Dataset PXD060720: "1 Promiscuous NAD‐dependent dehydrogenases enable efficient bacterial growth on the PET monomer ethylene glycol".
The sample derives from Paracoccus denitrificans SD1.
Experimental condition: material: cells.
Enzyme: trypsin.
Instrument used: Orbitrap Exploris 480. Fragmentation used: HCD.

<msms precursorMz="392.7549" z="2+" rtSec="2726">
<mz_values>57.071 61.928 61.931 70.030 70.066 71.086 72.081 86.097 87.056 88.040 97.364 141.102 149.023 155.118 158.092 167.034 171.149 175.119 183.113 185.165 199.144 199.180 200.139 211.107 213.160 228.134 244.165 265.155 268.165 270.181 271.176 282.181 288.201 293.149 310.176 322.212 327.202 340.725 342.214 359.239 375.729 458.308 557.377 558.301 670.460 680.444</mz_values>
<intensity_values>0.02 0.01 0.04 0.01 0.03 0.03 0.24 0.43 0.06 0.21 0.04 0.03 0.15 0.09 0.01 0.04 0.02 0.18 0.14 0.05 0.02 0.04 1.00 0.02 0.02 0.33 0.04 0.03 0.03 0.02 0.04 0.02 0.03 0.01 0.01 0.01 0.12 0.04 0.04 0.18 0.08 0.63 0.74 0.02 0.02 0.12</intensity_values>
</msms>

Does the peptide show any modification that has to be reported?
No, none to report.

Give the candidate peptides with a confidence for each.
NLVVALR
Chance of being right: 99%

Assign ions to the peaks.
| m/z | ion |
|---|---|
| 72.08 | imm. V |
| 86.10 | imm. L/I |
| 87.06 | a1 |
| 158.09 | y1-NH3 |
| 171.15 | internal VV-CO |
| 175.12 | y1 |
| 185.17 | internal LV-CO |
| 199.14 | internal VV |
| 200.14 | a2 |
| 211.11 | b2-NH3 |
| 213.16 | internal LV |
| 228.13 | b2 |
| 270.18 | internal VVA |
| 271.18 | y2-NH3 |
| 288.20 | y2 |
| 310.18 | b3-NH3 |
| 327.20 | b3 |
| 342.21 | y3-NH3 |
| 359.24 | y3 |
| 458.31 | y4 |
| 557.38 | y5 |
| 670.46 | y6 |